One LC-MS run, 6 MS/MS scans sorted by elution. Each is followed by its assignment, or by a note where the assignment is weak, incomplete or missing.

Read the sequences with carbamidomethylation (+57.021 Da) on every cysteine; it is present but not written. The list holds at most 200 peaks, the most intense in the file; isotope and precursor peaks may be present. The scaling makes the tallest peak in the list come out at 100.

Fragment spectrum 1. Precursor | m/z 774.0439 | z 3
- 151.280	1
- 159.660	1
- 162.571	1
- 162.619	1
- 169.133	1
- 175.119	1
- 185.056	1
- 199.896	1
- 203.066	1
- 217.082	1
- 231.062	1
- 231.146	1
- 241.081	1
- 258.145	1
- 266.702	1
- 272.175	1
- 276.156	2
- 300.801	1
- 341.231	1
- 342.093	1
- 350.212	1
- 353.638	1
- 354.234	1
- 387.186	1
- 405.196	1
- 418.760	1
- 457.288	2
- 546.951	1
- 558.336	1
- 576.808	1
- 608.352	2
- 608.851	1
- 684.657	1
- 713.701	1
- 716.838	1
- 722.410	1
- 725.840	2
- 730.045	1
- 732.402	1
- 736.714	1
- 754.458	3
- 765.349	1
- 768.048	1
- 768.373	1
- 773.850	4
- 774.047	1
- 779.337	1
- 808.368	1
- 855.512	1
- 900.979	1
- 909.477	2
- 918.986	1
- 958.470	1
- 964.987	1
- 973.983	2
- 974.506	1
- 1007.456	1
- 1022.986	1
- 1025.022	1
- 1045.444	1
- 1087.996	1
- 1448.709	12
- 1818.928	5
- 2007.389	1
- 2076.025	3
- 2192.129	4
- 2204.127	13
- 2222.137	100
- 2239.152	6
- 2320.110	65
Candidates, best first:
1) IARPIRPS(ph)PASSVESATDEEK: 50%
2) IARPIRPSPASS(ph)VESATDEEK: 20%
3) IARPIRPSPAS(ph)SVESATDEEK: 15%
The peaks do not settle the modification site.
Interpreted peaks for the leading candidate:
y2 276.156
y3 405.196
y7 779.337
y9 1007.456
b3 341.231
b6++ 354.234
b18++ 958.470
b19++ 1022.986
y2-H2O 258.145
y3-H2O 387.186
b12-H3PO4++ 608.352
b14-H3PO4++ 722.410
b18-H3PO4++ 909.477
b19-H3PO4++ 973.983
b20-H3PO4 2076.025
parent-H2O+++ 768.048
parent-NH3+++ 768.373
parent+++ 774.047
parent 2320.110
b12-H3PO4++ M+1 608.851

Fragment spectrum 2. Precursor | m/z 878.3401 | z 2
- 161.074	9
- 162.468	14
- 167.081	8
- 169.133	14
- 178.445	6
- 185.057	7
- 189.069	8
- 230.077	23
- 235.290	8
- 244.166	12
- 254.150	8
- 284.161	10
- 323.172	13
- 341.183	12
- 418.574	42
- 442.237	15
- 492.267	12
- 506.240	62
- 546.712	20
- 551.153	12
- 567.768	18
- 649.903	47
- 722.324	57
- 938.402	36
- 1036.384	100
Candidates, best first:
1) GMYDGPVSEFS(ph)PM(ox)SR: 90%
Elemental formula: C71H107N18O28PS2
Monoisotopic mass: 1754.6681 Da
Error: -1.4 ppm
Interpreted peaks:
y4 506.240
y8 1036.384
b2 189.069
y6-H3PO4 722.324
y8-H3PO4 938.402
y10-H3PO4++ 567.768
a2 161.074
GPV internal 254.150
PVS internal 284.161
GPVS internal 341.183

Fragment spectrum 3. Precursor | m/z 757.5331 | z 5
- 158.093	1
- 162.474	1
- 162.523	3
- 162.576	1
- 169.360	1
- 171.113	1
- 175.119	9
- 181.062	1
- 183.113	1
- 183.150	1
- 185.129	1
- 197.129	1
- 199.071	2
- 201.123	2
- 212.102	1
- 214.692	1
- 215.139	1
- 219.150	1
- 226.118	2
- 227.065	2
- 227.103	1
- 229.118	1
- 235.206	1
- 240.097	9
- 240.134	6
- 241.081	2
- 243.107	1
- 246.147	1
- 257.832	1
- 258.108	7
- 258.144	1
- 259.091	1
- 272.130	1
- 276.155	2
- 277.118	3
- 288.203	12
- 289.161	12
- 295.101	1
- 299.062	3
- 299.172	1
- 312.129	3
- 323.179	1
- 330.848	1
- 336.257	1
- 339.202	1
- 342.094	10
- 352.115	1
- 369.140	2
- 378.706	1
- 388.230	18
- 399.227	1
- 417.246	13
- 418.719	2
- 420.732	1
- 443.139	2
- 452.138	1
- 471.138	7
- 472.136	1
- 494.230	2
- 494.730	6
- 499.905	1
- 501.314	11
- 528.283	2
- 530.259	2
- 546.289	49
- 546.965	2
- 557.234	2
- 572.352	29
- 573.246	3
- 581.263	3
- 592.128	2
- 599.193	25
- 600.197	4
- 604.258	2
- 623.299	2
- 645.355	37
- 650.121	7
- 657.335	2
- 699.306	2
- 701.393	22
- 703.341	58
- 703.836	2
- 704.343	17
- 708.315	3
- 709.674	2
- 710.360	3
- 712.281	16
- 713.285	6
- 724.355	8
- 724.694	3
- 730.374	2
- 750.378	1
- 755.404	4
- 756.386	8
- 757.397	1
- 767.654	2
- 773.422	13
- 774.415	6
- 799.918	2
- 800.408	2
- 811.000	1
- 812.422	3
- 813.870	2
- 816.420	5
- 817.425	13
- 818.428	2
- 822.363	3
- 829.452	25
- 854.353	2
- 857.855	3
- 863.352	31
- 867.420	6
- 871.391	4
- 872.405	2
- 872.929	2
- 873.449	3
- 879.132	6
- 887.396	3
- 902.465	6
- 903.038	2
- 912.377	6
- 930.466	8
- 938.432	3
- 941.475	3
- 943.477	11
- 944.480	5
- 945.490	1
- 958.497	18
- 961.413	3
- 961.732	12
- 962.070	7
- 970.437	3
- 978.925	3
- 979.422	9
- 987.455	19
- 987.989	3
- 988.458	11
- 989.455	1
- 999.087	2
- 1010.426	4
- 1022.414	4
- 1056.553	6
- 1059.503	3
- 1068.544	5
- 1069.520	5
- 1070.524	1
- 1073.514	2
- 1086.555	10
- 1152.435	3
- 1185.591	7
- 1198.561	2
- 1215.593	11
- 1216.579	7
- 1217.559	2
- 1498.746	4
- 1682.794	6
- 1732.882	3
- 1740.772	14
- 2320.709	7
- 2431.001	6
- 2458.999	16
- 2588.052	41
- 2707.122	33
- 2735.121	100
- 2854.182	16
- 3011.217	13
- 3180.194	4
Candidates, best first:
1) SAKDSDDDEEVVHVDRDHFM(ox)DEFFEQVEEIR: 90%
Elemental formula: C160H235N43O62S
Monoisotopic mass: 3782.6278 Da
Error: +0.3 ppm
Interpreted peaks:
y1 175.119
y2 288.203
y3 417.246
y4 546.289
y5 645.355
y5++ 323.179
y6 773.422
y7 902.465
b6 604.258
b21 2458.999
b22 2588.052
b22+++ 863.352
b23 2735.121
b23+++ 912.377
b24+++ 961.413
b25 3011.217
y1-NH3 158.093
y4-H2O 528.283
y6-H2O 755.404
a21 2431.001
a23 2707.122
Apparently also in the isolation window: EKIDLENTLEQEQEALVNR (3+), giving b2 258.144, y2 289.161, y3 388.230, y4 501.314, y5 572.352, y6 701.393, y7 829.452, b8 943.477, y8 958.497, b9 1056.553, y9 1086.555, y10 1215.593

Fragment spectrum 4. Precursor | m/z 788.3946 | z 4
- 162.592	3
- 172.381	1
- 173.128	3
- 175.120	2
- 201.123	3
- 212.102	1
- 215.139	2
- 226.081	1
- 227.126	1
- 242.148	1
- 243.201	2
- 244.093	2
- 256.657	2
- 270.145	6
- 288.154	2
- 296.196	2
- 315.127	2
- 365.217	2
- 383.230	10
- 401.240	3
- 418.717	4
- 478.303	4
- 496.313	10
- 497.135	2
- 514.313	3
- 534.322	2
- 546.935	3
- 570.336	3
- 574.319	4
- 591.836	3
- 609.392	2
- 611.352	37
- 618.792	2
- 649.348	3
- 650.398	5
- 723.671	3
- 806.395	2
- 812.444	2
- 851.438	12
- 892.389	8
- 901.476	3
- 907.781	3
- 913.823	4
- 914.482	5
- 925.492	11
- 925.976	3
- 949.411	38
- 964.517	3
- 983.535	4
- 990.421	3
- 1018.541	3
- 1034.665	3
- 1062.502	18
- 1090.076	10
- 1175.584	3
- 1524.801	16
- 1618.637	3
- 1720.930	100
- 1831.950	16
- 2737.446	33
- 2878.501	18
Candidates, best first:
1) SSS(ph)APNVHINTIEPVNIDDLIRDQGLPR: 35%
2) S(ph)SSAPNVHINTIEPVNIDDLIRDQGLPR: 25%
3) SS(ph)SAPNVHINTIEPVNIDDLIRDQGLPR: 25%
4) SSSAPNVHINT(ph)IEPVNIDDLIRDQGLPR: 5%
The peaks do not settle the modification site.
Interpreted peaks for the leading candidate:
y1 175.120
y5 570.336
y9++ 534.322
y10++ 591.836
y11++ 649.348
y13 1524.801
y14++ 812.444
y15 1720.930
y15+++ 574.319
y16++ 925.492
y16-H2O 1831.950
b3-H3PO4 244.093
b4-H3PO4 315.127
b27-H3PO4 2878.501

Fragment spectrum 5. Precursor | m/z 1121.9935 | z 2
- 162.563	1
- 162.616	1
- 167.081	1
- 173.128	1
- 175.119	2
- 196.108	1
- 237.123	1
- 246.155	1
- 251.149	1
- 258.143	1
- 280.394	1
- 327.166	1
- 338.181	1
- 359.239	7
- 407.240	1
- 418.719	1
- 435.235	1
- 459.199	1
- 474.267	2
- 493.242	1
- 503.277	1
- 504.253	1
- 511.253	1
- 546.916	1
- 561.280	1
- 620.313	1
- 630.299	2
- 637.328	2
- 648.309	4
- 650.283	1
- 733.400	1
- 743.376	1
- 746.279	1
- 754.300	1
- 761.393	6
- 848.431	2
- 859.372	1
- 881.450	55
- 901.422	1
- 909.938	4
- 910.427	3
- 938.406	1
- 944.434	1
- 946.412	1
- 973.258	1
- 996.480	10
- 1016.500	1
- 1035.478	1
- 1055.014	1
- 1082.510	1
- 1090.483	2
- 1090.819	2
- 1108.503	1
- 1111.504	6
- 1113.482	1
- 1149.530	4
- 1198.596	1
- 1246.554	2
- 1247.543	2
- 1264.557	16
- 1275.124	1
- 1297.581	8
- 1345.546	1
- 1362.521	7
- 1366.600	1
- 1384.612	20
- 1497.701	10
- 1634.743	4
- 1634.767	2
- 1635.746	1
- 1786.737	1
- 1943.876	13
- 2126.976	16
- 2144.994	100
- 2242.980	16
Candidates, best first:
1) SLGS(ph)PSHLSWDDPFYDIAR: 60%
2) S(ph)LGSPSHLSWDDPFYDIAR: 35%
The peaks do not settle the modification site.
Interpreted peaks for the leading candidate:
y1 175.119
y2 246.155
y3 359.239
y4 474.267
y5 637.328
y7 881.450
y8 996.480
y9 1111.504
y10 1297.581
y11 1384.612
y12 1497.701
y13 1634.767
b3 258.143
b7 746.279
b8 859.372
b9 946.412
b12 1362.521
y11-H2O 1366.600
y15-NH3++ 901.422
y16-H3PO4++ 944.434
b4-H3PO4 327.166
b6-H3PO4 511.253
b7-H3PO4 648.309
b8-H3PO4 761.393
b9-H3PO4 848.431
b11-H3PO4 1149.530
b12-H3PO4 1264.557
a2 173.128
parent-NH3++ 1113.482
parent 2242.980
HL internal 251.149
SHL internal 338.181
PSHL internal 435.235

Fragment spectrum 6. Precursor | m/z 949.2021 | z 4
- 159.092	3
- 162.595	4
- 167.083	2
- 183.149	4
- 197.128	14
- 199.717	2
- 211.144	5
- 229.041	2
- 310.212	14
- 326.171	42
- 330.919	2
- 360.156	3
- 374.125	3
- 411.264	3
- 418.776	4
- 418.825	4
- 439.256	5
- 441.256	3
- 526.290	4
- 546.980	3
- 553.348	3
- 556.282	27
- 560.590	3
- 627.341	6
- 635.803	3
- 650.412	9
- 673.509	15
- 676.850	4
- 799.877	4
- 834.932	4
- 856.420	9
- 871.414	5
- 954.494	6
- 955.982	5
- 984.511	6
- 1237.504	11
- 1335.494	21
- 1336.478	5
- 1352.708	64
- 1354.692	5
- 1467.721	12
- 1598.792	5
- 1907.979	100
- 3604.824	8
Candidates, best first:
1) RQSFS(ph)FEDEEPLDLLPVLMDPSALLEDTHIEK: 45%
2) RQS(ph)FSFEDEEPLDLLPVLMDPSALLEDTHIEK: 40%
The peaks do not settle the modification site.
Interpreted peaks for the leading candidate:
y4 526.290
y5 627.341
y7 871.414
y8 984.511
y12 1352.708
y12++ 676.850
y13 1467.721
y14 1598.792
y14++ 799.877
y15++ 856.420
y17 1907.979
y17++ 954.494
b10 1335.494
b10-H3PO4 1237.504
PL-CO internal 183.149
PV internal 197.128
PL internal 211.144
LPV internal 310.212
PLD internal 326.171
LMD internal 360.156
PLDL internal 439.256
PVLMD internal 556.282

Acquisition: The sample originates from Carassius carassius. Sample conditions: material: brain; extract: phosphopeptides (TiO2 enrichment). Protein digestion was performed with trypsin. The mass spectrometer used for acquisition was Q Exactive.